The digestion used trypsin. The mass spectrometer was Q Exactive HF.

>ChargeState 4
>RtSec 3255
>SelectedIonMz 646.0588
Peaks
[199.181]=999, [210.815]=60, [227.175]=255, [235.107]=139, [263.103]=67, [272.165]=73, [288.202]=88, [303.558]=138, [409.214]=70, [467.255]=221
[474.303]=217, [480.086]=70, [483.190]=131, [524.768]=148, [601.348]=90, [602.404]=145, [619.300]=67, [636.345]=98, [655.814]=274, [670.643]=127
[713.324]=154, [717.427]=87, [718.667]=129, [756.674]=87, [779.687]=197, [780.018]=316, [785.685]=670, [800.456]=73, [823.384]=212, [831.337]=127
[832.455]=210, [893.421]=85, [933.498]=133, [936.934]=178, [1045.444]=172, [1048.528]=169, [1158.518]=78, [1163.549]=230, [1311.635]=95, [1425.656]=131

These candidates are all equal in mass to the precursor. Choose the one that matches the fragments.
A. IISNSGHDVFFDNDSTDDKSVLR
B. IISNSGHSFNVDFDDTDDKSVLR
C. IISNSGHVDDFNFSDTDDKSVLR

Choice B, IISNSGHSFNVDFDDTDDKSVLR. Matching b and y ions: 14 for A, 21 for B and 16 for C.

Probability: 99%
Fragment matches: 288.202 (y2), 474.303 (y4), 602.404 (y5), 717.427 (y6), 832.455 (y7), 933.498 (y8), 467.255 (y8++), 1048.528 (y9), 524.768 (y9++), 1163.549 (y10), 655.814 (y11++), 1425.656 (y12), 713.324 (y12++), 893.421 (y15++), 936.934 (y16++), 670.643 (y17+++), 718.667 (y19+++), 756.674 (y20+++), 785.685 (y21+++), 823.384 (y22+++), 227.175 (b2), 1045.444 (b19-H2O++), 199.181 (a2), 235.107 (internal SF), 263.103 (internal DF)